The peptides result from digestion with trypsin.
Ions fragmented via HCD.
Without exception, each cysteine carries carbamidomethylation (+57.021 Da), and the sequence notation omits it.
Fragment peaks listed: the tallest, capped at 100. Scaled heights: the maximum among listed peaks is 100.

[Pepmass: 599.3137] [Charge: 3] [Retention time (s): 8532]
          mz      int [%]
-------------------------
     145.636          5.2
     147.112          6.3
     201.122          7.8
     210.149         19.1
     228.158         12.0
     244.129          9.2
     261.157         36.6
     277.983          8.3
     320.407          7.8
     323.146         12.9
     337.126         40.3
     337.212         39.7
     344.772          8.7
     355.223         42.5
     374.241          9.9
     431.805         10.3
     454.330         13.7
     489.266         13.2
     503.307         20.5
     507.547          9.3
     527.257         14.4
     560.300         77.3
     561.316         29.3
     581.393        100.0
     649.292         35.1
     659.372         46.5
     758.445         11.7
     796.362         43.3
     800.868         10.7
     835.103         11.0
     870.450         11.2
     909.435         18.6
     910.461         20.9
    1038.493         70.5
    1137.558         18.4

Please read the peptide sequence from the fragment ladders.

The precursor is at m/z 599.3137, its charge is 3+, and its neutral mass is 1794.919 Da.

y series, reading in from the C-terminus, initial value water plus a proton (19.018):
y1 147.112: +128.094 = K
y2 261.157: +114.045 = N
y3 374.241: +113.084 = L/I
y4 489.266: +115.025 = D
y5 560.300: +71.034 = A
y6 659.372: +99.072 = V
y7 758.445: +99.073 = V
Gap from the last y ion to MH+: 1037.48 = an open gap

The b ladder begins at 1.007 (a proton) and is read from the N-terminus:
b? 649.292: +648.285 = an open gap
b? 796.362: +147.070 = F
b? 909.435: +113.073 = L/I
b? 1038.493: +129.058 = E
b? 1137.558: +99.065 = V

Combined: <gap 648.285>FLEVVADLNK. These steps give only the mass of each gap. L = Leu or Ile.

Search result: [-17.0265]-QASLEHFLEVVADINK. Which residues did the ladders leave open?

- [-17.0265]-QASLEH: calculated 648.287, observed 648.285
The whole peptide comes to 1794.915 Da, against 1794.919 measured.

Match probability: 99%
Ion assignments:
147.112 → y(1)
201.122 → internal SL
244.129 → y(2)-NH3
261.157 → y(2)
374.241 → y(3)
489.266 → y(4)
527.257 → internal LEHF
560.300 → y(5)
649.292 → b(6)
659.372 → y(6)
758.445 → y(7)
796.362 → b(7)
870.450 → y(8)-NH3
909.435 → b(8)
1038.493 → b(9)
1137.558 → b(10)